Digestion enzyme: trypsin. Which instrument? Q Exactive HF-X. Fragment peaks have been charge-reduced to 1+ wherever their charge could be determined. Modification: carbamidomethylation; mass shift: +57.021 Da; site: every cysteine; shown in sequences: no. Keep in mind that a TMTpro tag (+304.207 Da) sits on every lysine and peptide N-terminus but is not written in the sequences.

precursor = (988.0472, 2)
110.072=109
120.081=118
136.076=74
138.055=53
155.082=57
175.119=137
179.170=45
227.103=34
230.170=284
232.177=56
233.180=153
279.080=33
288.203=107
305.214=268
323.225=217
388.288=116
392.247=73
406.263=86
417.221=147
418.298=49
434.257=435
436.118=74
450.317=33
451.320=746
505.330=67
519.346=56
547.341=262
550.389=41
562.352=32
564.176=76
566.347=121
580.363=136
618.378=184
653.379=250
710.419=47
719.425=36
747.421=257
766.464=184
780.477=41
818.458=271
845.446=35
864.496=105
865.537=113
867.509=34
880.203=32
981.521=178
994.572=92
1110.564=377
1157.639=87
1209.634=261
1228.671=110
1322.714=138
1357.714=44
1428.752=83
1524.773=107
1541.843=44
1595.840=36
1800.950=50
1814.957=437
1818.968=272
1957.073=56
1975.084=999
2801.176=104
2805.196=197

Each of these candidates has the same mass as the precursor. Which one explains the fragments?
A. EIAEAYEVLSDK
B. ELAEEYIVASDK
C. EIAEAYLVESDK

(A)
b and y ions that find a matching peak: 21 for A, 13 for B and 17 for C.

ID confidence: 0.99
What each peak is: parent = 1975.08; y1 = 451.32; b1 = 434.26; b7 = 1110.56; b5 = 818.46; intact tag = 305.21; b2 = 547.34; b8 = 1209.63; b4 = 747.42; y3 = 653.38; b3 = 618.38; y4 = 766.46; b6 = 981.52; b9 = 1322.71; y2 = 566.35; y5 = 865.54; y8 = 1228.67; b11 = 1524.77; y6 = 994.57; y7 = 1157.64; a1 = 406.26; y10 = 1428.75; Y immonium = 136.08; a2 = 519.35; y9 = 1357.71; y11 = 1541.84; a4 = 719.43